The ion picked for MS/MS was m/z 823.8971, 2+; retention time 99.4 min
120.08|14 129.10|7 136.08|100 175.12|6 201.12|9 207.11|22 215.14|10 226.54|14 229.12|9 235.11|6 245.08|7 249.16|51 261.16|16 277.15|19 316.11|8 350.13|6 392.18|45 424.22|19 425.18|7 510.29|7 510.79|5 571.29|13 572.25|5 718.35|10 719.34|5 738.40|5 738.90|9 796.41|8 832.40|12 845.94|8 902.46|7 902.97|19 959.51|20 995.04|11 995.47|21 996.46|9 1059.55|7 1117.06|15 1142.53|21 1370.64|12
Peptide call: YLDIFYNFFYGGK
Confidence in the match: 99%
PTMs: none | Molecular formula: C84H107N15O20 | Mass error: -1.2 ppm | Cleavages seen: 8 of 12 | Species: Fervidobacterium pennivorans | Order taken from the database: Y1-L2, F5-Y6, G11-K13
Fragment ions:
imm(Y) 136.08
a2 249.16
b3 392.18
y9 1142.53
b2 277.15
y4 424.22
y3 261.16
imm(F) 120.08
y5 571.29
y7 832.40
y11 1370.64
y6 718.35
internal LD-CO 201.12
internal LD 229.12
internal FYN 425.18
y1-H2O 129.10

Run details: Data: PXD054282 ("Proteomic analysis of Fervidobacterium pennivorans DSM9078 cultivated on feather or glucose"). The sample material stems from Fervidobacterium pennivorans DSM 9078. Conditions of this sample: strain: DSM 9078; genome: CP003260. Digestion protease: trypsin. Measured on Orbitrap Exploris 480.